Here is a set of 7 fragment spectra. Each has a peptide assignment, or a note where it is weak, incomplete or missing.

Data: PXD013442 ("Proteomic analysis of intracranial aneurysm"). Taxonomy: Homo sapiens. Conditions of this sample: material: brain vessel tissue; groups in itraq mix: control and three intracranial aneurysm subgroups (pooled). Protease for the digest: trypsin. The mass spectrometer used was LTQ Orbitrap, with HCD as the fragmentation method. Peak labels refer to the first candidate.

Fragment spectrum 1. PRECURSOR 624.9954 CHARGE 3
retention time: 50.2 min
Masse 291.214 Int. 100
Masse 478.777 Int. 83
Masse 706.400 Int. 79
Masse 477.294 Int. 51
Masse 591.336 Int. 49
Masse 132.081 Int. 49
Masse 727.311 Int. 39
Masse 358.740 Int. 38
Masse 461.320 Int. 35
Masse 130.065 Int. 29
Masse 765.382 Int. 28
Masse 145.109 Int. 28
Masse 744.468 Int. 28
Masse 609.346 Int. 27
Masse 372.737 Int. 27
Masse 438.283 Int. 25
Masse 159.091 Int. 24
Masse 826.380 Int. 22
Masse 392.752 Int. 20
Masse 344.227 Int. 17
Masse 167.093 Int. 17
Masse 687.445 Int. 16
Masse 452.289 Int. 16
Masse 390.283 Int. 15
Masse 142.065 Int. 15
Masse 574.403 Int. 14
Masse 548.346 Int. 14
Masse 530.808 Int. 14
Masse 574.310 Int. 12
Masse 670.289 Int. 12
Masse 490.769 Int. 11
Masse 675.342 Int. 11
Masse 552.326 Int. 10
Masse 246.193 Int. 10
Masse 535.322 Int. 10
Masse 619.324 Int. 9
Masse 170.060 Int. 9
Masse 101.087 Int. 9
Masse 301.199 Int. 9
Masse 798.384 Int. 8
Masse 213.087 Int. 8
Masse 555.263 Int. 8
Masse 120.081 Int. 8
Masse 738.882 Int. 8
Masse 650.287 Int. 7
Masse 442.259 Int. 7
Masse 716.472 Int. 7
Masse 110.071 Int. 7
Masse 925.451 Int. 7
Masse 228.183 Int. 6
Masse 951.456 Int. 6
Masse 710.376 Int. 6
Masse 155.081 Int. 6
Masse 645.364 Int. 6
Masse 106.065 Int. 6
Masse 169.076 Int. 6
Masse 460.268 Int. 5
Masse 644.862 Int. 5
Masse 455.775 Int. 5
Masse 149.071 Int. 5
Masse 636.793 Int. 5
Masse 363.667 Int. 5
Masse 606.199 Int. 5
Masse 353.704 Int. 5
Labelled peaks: 291.214 y1 +K(+144.10), 390.283 y2 +V, 461.320 y3 +A, 574.403 y4 +L, 442.259 y6^2 +DH(+57.02), 675.342 b5, 650.287 b9^2, 619.324 p-17^3, 110.071 immonium H, 159.091 immonium W, 145.109 whole tag
Call: (+144.10)-SLTNDWEDH(+57.02)LAVK(+144.10)
Posterior probability: 65%
Other possibilities: (+144.10)-SLTNDWED(+57.02)HLAVK(+144.10) (confidence 5%); other (confidence 30%)
Too few site-determining ions to place the modification firmly.

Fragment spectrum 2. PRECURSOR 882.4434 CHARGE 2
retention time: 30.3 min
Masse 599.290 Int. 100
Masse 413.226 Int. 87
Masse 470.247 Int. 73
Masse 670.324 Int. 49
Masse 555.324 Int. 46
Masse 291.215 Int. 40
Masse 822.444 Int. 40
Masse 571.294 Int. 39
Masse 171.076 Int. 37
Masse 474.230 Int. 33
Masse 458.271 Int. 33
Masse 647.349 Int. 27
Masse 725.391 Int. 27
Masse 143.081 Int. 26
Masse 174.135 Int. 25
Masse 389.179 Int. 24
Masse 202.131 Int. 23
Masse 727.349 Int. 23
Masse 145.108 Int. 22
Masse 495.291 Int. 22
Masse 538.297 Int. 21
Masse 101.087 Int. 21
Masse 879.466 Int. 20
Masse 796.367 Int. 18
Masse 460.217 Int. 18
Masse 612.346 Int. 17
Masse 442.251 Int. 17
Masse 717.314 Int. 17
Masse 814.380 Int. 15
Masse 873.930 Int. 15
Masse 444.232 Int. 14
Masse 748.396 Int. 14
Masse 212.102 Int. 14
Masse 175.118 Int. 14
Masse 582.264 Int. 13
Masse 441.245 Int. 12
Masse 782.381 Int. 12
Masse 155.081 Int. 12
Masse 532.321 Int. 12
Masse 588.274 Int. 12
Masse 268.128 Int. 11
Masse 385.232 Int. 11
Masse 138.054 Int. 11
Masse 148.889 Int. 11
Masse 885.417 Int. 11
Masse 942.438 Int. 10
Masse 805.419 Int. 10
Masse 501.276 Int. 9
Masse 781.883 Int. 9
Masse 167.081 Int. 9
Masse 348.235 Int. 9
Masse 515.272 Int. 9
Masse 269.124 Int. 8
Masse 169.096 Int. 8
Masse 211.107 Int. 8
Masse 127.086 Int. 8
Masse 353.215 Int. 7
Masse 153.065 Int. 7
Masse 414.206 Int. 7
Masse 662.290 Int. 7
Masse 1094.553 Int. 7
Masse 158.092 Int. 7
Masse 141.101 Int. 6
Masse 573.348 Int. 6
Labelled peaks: 175.118 y1 +R, 458.271 y4 +P(+15.99)GL, 555.324 y5 +P, 612.346 y6 +G, 725.391 y7 +P(+15.99), 822.444 y8 +P, 879.466 y9 +G, 1094.553 y12 +GSA, 781.883 y17^2, 202.131 b1 +(+144.10)-G, 413.226 b3 +PN, 470.247 b4 +G, 599.290 b5 +E, 670.324 b6 +A, 727.349 b7 +G, 814.380 b8 +S, 885.417 b9 +A, 942.438 b10 +G, 158.092 y1-17, 441.245 y4-17, 538.297 y5-17, 805.419 y8-17, 582.264 b5-17, 796.367 b8-18, 174.135 a1, 385.232 a3, 442.251 a4, 571.294 a5, 873.930 p-17^2, 127.086 internal-GP-28, 143.081 internal-P(+15.99)G-28, 155.081 internal-GP, 171.076 internal-P(+15.99)G, 211.107 internal-PP(+15.99), 212.102 internal-PN, 268.128 internal-GPP(+15.99), 269.124 internal-PNG, 145.108 whole tag, 782.381 y17^2+i
Call: (+144.10)-GPNGEAGSAGPP(+15.99)GPP(+15.99)GLR
Posterior probability: 75%
Other possibilities: other (confidence 25%)

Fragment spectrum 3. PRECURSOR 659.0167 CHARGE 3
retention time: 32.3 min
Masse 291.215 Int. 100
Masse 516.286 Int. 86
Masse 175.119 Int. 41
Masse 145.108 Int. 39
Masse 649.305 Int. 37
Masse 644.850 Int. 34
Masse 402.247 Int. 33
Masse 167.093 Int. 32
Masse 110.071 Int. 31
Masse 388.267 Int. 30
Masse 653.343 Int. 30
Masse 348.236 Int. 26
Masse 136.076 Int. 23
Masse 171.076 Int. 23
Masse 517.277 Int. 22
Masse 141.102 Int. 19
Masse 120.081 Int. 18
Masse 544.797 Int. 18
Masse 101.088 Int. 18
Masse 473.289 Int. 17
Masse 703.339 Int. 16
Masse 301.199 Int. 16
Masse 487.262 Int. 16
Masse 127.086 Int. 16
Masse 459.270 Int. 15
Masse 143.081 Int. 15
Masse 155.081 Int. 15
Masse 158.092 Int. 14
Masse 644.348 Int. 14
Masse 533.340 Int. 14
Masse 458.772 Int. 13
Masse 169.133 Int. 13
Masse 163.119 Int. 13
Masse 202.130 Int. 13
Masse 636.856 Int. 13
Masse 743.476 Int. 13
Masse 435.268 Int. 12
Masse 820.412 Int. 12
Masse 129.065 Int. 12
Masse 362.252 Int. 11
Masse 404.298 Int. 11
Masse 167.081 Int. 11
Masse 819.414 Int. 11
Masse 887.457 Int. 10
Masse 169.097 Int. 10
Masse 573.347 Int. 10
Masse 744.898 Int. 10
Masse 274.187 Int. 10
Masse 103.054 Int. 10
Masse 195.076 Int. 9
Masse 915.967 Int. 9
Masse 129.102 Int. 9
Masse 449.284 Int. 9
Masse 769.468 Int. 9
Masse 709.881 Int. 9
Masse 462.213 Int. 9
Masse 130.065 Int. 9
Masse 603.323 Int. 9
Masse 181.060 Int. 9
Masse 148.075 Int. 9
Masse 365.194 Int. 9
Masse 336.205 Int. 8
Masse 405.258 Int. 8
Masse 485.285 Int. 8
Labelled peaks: 175.119 y1 +R, 517.277 y4 +LND, 703.339 y5 +E(+57.02), 458.772 b5^2, 516.286 b6^2 +D, 636.856 b8^2 +LQ, 158.092 y1-17, 653.343 p-17^3, 145.108 whole tag, 459.270 b5^2+i
Call: (+144.10)-LQEK(+144.10)EDLQE(+57.02)LNDR
Posterior probability: 35%
Other possibilities: other (confidence 65%)

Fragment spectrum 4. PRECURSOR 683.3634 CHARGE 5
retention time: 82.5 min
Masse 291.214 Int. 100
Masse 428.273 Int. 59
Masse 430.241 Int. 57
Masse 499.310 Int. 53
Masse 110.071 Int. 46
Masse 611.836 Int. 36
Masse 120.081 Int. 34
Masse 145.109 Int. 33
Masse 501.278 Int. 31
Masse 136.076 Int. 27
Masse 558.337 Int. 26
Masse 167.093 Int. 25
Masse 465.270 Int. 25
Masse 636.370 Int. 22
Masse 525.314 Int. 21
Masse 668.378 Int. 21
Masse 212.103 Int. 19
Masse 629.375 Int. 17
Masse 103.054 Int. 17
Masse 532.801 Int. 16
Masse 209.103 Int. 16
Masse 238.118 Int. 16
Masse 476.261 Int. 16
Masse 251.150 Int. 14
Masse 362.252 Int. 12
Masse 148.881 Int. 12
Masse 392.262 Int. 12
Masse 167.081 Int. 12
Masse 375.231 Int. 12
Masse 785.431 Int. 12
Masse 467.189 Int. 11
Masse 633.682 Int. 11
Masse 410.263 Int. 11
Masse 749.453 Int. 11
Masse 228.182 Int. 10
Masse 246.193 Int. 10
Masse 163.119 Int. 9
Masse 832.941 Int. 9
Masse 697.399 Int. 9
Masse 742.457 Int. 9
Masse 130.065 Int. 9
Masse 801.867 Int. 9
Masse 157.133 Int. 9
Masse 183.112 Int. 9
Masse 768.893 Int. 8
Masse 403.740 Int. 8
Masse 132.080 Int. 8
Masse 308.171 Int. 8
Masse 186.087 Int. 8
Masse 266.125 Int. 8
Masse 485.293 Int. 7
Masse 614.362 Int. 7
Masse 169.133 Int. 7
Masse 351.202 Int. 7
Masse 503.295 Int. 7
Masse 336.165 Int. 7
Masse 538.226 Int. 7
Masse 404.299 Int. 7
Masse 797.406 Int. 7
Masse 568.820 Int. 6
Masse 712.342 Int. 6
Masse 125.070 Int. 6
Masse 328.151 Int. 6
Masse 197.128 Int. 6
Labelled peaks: 291.214 y1 +K(+144.10), 428.273 y2 +H, 499.310 y3 +A, 636.370 y4 +H, 749.453 y5 +L, 375.231 y5^2, 476.261 y7^2 +SD, 532.801 y8^2 +L, 611.836 y10^2 +SA, 558.337 b4, 629.375 b5 +A, 742.457 b6 +L, 668.378 b12^2, 832.941 b15^2 +VDD, 410.263 y2-18, 186.087 internal-NA, 209.103 internal-AH, 212.103 internal-PN, 251.150 internal-LH, 308.171 internal-VAH, 467.189 internal-HVDD, 110.071 immonium H, 145.109 whole tag
Call: (+144.10)-KVADALTNAVAHVDDMPNALSALSDLHAHK(+144.10)
Posterior probability: 65%
Other possibilities: K(+144.10)VADALTNAVAHVDDMPNALSALSDLHAHK(+144.10) (confidence 20%); other (confidence 15%)
Too few site-determining ions to place the modification firmly.

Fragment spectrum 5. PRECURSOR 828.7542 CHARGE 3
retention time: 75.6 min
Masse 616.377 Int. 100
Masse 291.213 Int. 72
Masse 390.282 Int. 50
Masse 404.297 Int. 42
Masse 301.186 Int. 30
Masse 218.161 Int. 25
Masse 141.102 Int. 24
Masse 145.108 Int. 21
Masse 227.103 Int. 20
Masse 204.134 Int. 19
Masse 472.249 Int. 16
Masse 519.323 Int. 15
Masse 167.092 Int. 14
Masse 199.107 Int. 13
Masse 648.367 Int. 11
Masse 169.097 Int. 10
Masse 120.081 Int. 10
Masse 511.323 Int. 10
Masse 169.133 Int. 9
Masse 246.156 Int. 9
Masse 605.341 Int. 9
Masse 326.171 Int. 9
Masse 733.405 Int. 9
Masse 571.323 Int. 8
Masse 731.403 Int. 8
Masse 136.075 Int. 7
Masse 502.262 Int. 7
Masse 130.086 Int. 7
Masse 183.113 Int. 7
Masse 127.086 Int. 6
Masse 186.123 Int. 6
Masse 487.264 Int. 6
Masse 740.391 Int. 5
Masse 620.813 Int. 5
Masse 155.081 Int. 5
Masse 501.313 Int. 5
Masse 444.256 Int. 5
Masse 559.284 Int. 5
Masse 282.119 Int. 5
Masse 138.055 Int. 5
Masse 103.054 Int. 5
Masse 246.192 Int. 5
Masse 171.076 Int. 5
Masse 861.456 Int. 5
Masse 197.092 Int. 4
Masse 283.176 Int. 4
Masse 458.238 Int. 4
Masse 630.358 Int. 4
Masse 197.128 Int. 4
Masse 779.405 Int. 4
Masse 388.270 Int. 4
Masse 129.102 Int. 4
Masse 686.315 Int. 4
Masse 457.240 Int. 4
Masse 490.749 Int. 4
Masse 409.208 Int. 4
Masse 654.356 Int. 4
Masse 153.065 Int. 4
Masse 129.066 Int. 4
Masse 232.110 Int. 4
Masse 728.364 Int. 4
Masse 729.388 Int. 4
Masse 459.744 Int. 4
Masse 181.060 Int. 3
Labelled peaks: 291.213 y1 +K(+144.10), 390.282 y2 +V, 519.323 y3 +E, 616.377 y4 +P, 731.403 y5 +D, 620.813 y9^2, 246.156 b1 +(+144.10)-T, 472.249 b3 +PE, 571.323 b4 +V, 501.313 y3-18, 654.356 b5-18, 218.161 a1, 444.256 a3, 199.107 internal-PE-28, 227.103 internal-PE, 282.119 internal-SH(+57.02), 326.171 internal-PEV, 458.238 internal-C(+57.02)VVV, 686.315 internal-PEVTC(+57.02)V, 145.108 whole tag
Call: (+144.10)-TPEVTC(+57.02)VVVDVSH(+57.02)EDPEVK(+144.10)
Posterior probability: 55%
Other possibilities: (+144.10)-TPEVTC(+57.02)VVVDVSHE(+57.02)DPEVK(+144.10) (confidence 15%); other (confidence 30%)
Too few site-determining ions to place the modification firmly.

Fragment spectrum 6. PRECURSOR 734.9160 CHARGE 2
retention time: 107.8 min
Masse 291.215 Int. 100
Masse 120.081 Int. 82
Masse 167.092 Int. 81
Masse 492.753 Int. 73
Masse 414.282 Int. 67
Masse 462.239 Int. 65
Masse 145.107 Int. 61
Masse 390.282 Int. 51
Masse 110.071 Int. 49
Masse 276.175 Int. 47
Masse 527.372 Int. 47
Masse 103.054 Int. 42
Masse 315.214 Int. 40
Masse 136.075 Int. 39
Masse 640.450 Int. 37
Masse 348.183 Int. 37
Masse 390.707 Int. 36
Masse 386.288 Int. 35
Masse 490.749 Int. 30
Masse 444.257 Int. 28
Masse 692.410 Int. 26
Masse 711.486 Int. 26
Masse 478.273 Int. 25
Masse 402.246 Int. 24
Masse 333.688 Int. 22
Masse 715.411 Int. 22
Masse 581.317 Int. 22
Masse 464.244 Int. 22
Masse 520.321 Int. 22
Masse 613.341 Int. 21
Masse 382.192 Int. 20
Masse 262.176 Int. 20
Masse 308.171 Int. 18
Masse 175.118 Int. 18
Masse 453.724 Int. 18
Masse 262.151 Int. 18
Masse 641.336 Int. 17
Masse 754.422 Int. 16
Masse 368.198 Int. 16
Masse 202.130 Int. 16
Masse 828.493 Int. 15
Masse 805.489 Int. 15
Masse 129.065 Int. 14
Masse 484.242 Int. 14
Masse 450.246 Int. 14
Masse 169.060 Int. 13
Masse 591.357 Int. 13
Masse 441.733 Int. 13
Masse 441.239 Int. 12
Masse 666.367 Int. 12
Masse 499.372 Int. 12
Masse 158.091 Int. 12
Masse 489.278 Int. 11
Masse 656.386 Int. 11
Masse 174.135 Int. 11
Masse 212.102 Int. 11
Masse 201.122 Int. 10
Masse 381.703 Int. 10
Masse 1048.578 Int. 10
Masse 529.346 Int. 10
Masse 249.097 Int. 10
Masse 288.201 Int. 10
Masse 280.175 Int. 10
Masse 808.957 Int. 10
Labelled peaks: 175.118 y1 +R, 288.201 y2 +L, 529.346 y4 +QL, 715.411 y5 +E(+57.02), 828.493 y6 +L, 1048.578 y8 +GY, 308.171 b1 +(+144.10)-Y, 478.273 b3 +LG, 641.336 b4 +Y, 754.422 b5 +L, 158.091 y1-17, 280.175 a1, 613.341 a4, 136.075 immonium Y
Call: (+144.10)-YLGYLE(+57.02)QLLR
Posterior probability: 40%
Other possibilities: other (confidence 60%)

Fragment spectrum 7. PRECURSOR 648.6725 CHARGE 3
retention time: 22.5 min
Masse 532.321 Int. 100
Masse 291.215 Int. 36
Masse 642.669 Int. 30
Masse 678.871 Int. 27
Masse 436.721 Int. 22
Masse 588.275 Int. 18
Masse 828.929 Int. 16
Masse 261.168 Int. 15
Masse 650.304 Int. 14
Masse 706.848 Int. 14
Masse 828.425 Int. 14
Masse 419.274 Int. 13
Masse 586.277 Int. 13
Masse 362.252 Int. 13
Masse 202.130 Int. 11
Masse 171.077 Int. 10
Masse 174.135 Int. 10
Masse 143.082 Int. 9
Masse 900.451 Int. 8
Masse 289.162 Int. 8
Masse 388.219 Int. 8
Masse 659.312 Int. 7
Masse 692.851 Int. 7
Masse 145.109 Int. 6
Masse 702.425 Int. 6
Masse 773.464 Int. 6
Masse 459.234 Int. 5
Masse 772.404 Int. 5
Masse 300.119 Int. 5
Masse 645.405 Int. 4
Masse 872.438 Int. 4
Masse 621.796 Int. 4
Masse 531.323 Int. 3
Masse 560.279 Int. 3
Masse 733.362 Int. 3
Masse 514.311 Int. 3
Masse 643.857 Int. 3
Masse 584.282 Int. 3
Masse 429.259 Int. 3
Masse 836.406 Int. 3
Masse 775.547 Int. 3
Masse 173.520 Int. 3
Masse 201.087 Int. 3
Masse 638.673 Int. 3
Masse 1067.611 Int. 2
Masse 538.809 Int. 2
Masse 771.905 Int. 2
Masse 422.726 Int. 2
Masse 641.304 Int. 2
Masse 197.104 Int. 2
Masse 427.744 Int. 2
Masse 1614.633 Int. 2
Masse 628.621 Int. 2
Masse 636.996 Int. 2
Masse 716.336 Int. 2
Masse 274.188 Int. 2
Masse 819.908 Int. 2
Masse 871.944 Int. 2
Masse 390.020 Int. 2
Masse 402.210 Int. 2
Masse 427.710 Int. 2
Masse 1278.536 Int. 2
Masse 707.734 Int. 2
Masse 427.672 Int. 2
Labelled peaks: 291.215 y1 +K(+144.10), 362.252 y2 +A, 419.274 y3 +G, 532.321 y4 +P(+15.99), 645.405 y5 +L, 702.425 y6 +G, 773.464 y7 +A, 678.871 y13^2, 771.905 y15^2 +GE, 828.425 y16^2 +P(+15.99), 871.944 y17^2 +S, 202.130 b1 +(+144.10)-G, 289.162 b2 +S, 402.210 b3 +P(+15.99), 459.234 b4 +G, 588.275 b5 +E, 659.312 b6 +A, 716.336 b7 +G, 872.438 b8 +R, 436.721 b8^2, 586.277 b11^2 +P(+15.99)GE, 621.796 b12^2 +A, 650.304 b13^2 +G, 706.848 b14^2 +L, 274.188 y1-17, 514.311 y4-18, 819.908 y16-17^2, 641.304 b6-18, 174.135 a1, 261.168 a2, 560.279 a5, 642.669 p-18^3, 143.082 internal-P(+15.99)G-28, 171.077 internal-P(+15.99)G, 201.087 internal-SP(+15.99), 300.119 internal-P(+15.99)GE, 584.282 internal-P(+15.99)GEAGR, 145.109 whole tag, 828.929 y16^2+i
Call: (+144.10)-GSP(+15.99)GEAGRP(+15.99)GEAGLP(+15.99)GAK(+144.10)
Posterior probability: 75%
Other possibilities: other (confidence 25%)